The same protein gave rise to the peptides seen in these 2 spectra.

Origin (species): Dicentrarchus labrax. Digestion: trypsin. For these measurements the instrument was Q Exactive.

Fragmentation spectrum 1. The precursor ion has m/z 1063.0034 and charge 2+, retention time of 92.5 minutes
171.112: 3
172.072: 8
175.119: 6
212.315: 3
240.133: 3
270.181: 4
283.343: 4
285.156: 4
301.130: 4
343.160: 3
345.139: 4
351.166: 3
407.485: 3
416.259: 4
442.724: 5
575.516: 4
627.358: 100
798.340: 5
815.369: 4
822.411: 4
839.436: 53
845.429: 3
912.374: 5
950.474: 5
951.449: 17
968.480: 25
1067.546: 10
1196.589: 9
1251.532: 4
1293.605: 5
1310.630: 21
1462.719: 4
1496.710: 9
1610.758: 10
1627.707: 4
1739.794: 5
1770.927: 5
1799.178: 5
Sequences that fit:
  GNLTENWNEVEPDPNQLR | 99%
Assigned peaks:
| m/z | ion |
|---|---|
| 172.07 | b2 |
| 175.12 | y1 |
| 285.16 | b3 |
| 301.13 | int(NW) |
| 343.16 | int(NEV) |
| 345.14 | int(TEN) |
| 416.26 | y3 |
| 627.36 | y5 |
| 798.34 | b7-NH3 |
| 815.37 | b7 |
| 822.41 | y7-NH3 |
| 839.44 | y7 |
| 950.47 | y8-H2O |
| 951.45 | y8-NH3 |
| 968.48 | y8 |
| 1067.55 | y9 |
| 1196.59 | y10 |
| 1293.61 | y11-NH3 |
| 1310.63 | y11 |
| 1496.71 | y12 |
| 1610.76 | y13 |
| 1739.79 | y14 |

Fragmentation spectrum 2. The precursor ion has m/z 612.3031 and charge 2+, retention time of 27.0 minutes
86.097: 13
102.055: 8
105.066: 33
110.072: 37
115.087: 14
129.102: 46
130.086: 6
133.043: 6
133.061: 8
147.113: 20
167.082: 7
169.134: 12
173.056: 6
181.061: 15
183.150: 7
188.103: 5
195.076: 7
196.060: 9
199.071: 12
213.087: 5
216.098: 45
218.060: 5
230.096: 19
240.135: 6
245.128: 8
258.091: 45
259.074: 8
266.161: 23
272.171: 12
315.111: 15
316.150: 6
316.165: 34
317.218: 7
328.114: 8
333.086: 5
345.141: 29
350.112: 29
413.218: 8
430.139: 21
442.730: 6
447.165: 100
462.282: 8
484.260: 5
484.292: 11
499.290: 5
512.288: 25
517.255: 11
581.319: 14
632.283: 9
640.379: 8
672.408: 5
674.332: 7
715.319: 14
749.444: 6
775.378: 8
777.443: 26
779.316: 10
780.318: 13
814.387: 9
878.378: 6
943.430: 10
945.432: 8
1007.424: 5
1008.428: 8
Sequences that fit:
  HKPFAPVPC(+57.02)GN | 98%
Assigned peaks:
| m/z | ion |
|---|---|
| 110.07 | H immonium |
| 133.04 | C(cam) immonium |
| 133.06 | y1 |
| 173.06 | y2-NH3 |
| 266.16 | b2 |
| 315.11 | int(PC(+57.02)G) |
| 316.17 | int(PFA) |
| 333.09 | y3-NH3 |
| 350.11 | y3 |
| 413.22 | int(PFAP) |
| 430.14 | y4-NH3 |
| 447.17 | y4 |
| 512.29 | int(PFAPV) |
| 581.32 | b5 |
| 749.44 | a7 |
| 777.44 | b7 |

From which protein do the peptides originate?
Homogentisate 1,2-dioxygenase (hgd, A0A8C4HIJ2).

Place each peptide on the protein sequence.
HKPFAPVPCGN (82-92), GNLTENWNEVEPDPNQLR (91-108).

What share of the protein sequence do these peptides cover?
Together they cover 27 out of 455 residues (6%).